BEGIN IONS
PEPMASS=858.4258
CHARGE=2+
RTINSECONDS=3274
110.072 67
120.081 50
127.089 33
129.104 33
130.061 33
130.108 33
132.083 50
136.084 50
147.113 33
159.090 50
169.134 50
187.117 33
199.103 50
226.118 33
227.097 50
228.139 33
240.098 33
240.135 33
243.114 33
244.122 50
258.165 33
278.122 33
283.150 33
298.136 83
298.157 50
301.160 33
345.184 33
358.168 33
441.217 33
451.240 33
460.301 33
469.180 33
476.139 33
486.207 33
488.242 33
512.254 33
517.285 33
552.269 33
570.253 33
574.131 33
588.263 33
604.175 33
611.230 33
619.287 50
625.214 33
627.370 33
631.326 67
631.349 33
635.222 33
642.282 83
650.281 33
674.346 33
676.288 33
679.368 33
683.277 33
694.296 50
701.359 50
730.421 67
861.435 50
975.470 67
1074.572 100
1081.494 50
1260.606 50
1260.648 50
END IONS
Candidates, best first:
- ASPEAWVNMVNEIQK 98%
Molecular formula: C75H118N20O24S; Monoisotopic mass: 1714.8349 Da; Cleavages seen: 7 of 14; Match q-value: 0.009
Fragment ions: 129.104 is y1-H2O+, 147.113 is y1+, 159.090 is imm(W), 488.242 is y8++, 631.349 is y5+, 642.282 is b6+, 730.421 is y6+, 861.435 is y7+, 1074.572 is y9+, 1260.648 is y10+

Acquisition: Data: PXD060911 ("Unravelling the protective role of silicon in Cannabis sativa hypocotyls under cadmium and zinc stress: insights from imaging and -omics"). The sample is from Cannabis sativa. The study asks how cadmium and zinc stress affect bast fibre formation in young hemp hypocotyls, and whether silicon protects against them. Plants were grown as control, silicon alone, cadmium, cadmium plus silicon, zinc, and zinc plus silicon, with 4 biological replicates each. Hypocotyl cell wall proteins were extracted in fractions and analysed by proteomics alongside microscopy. The sample: material: hypocotyl; treatment: cadmium + silicon. The peptides result from digestion with trypsin. The mass spectrometer used was TripleTOF 6600, with CID as the fragmentation method.